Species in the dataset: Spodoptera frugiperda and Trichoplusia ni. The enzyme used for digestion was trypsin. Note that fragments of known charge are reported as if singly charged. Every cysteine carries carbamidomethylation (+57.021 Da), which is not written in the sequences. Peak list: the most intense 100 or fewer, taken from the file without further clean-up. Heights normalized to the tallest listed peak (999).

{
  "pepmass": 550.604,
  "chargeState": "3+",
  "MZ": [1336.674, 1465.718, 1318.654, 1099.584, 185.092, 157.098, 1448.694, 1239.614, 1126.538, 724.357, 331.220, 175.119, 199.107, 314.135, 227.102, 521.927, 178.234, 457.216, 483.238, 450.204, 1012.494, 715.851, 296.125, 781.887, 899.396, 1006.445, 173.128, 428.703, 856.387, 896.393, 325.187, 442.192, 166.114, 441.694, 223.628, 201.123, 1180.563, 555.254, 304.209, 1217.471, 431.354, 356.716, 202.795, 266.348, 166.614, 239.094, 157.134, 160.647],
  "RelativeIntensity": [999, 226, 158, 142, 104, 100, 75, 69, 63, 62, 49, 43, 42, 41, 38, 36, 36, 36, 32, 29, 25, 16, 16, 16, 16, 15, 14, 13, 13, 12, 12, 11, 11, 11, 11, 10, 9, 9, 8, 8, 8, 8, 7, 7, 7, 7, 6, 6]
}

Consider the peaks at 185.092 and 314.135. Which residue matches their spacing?
Measured gap 129.043 versus residue mass 129.043: a match to glutamate (E).

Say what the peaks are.
157.098 a2+, 166.114 y2++, 175.119 y1+, 185.092 b2+, 199.107 int. PE-CO, 223.628 y3++, 227.102 int. PE, 296.125 b3-H2O+, 314.135 b3+, 325.187 int. PLN, 331.220 y2+, 457.216 y7++, 555.254 y9-NH3++, 724.357 y12-H2O++, 781.887 y13++, 896.393 y7-NH3+, 1012.494 y8+, 1126.538 y9+, 1239.614 y10+, 1318.654 y11-H2O+, 1336.674 y11+, 1448.694 y12-NH3+, 1465.718 y12+

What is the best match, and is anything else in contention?
SPEPLNVHTNDDRR - confident, 99%

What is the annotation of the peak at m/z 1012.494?
For m/z 1012.494, the assignment is y8+: the last 8 residues (VHTNDDRR), charge 1+.

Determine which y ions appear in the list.
y1, y2, y3, y7, y8, y9, y10, y11, y12 and y13.

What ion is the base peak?
The ion at m/z 1336.674 is y11+, corresponding to the last 11 residues (PLNVHTNDDRR), charge 1+.

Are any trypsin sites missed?
1, C-terminal to R13.